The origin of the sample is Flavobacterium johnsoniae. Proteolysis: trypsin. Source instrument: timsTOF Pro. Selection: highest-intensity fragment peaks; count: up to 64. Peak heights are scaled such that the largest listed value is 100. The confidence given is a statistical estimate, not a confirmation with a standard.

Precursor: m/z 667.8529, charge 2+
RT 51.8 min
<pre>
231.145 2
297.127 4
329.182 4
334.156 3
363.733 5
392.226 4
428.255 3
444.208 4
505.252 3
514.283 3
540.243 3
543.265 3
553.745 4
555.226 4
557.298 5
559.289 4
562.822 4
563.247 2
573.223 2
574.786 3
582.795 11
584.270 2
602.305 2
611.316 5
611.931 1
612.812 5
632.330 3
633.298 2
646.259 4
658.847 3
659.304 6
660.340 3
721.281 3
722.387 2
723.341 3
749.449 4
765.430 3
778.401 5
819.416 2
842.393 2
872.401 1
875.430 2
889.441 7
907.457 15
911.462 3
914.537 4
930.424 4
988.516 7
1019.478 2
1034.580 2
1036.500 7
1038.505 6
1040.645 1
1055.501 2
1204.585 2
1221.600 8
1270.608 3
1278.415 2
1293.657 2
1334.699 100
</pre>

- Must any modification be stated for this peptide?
  No reportable modification.

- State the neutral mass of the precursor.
  1333.691 Da [(m/z − 1.00728) × 2].

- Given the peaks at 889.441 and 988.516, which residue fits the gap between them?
  They sit 99.075 apart, and that matches valine (V) (residue mass 99.068).

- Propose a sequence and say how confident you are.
  IGKEEGFQVEAK - 0.99

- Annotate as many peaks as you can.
  778.40: y7
907.46: y8 +E
1036.50: y9 +E
582.80: y10(2+) +K
1221.60: y11 +G
611.32: y11(2+)
428.26: b4
557.30: b5 +E
889.44: b8 +GFQ
988.52: b9 +V
559.29: b10(2+) +E
329.18: y3-H2O
1019.48: y9-NH3
1204.59: y11-NH3
602.31: y11-H2O(2+)
872.40: b8-NH3
658.85: p-H2O(2+)
1334.70: p
444.21: internal GKEE

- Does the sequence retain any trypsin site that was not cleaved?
  The missed-cleavage count is 1, with no cut after K3.

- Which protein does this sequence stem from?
  Hypothetical lipoprotein (Fjoh_3417, A5FEE3), residues 80 to 91.

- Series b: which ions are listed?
  b4, b5, b8, b9 and b10.